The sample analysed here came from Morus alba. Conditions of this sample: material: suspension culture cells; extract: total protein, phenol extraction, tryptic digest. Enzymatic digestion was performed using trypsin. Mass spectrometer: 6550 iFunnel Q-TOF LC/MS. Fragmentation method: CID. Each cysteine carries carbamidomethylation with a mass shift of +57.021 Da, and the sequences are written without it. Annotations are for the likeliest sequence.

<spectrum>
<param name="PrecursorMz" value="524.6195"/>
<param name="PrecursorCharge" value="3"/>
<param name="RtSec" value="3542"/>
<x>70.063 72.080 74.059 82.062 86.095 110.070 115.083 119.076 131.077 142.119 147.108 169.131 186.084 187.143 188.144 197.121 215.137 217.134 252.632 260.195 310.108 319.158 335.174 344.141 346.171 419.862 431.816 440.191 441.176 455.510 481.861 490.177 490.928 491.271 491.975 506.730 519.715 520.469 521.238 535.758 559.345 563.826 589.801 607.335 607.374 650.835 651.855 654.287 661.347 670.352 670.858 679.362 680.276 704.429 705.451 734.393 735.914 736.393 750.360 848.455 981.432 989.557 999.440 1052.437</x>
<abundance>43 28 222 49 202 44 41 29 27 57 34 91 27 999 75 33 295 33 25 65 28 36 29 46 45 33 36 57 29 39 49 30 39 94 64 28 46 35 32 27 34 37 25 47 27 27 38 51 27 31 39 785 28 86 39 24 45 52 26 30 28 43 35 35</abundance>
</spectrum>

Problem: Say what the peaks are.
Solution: 187.143 (a(2)) | 679.362 (y(13) 2+) | 215.137 (b(2)) | 74.059 (y(1) 2+) | 86.095 (imm(L/I)) | 704.429 (y(6)) | 260.195 (y(2)) | 607.335 (y(11) 2+) | 346.171 (int. PFT) | 735.914 (y(14) 2+) | 110.070 (imm(H)) | 989.557 (y(9)) | 70.063 (imm(P)) | 670.858 (y(13)-NH3 2+) | 563.826 (y(10) 2+) | 670.352 (y(13)-H2O 2+) | 72.080 (imm(V)) | 650.835 (y(12) 2+) | 607.374 (y(5))

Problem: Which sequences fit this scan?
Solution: TIGSSHAVDPFTVIK (0.99)